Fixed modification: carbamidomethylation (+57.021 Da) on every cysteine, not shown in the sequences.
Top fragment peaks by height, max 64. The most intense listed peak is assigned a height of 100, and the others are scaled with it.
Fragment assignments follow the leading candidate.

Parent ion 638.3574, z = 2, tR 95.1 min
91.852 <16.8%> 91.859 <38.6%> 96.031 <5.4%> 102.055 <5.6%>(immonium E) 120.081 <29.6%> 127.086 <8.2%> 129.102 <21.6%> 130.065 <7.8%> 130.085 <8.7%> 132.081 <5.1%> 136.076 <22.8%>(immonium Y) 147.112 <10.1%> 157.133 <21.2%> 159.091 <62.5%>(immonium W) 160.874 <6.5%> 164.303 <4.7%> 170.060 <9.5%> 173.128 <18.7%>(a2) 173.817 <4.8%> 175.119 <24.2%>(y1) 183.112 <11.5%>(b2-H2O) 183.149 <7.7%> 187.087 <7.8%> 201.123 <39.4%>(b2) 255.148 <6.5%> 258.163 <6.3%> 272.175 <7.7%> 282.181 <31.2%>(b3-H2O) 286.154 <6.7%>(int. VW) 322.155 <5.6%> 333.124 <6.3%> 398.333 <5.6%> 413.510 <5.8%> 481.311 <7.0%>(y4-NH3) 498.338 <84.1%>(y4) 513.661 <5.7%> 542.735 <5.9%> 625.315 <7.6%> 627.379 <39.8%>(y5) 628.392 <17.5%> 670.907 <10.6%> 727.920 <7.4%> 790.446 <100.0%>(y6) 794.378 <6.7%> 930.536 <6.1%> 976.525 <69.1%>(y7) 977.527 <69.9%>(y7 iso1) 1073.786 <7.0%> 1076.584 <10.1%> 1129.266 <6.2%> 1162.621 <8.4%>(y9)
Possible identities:
1) LSVWYEPLLR 99%
Mods: none; Chemical formula: C62H94N14O15; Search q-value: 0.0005; Organism: Saccharomyces cerevisiae

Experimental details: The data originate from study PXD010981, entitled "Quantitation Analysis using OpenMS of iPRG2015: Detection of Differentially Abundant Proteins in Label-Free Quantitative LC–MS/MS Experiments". In terms of species, the sample is from Saccharomyces cerevisiae. Experimental condition: strain: S288c (ATCC 204508); material: tryptic digest of whole cells with spiked-in protein digests; spike-in mixture: sample 1. Proteolysis was carried out with trypsin. Acquisition: HCD on Q Exactive.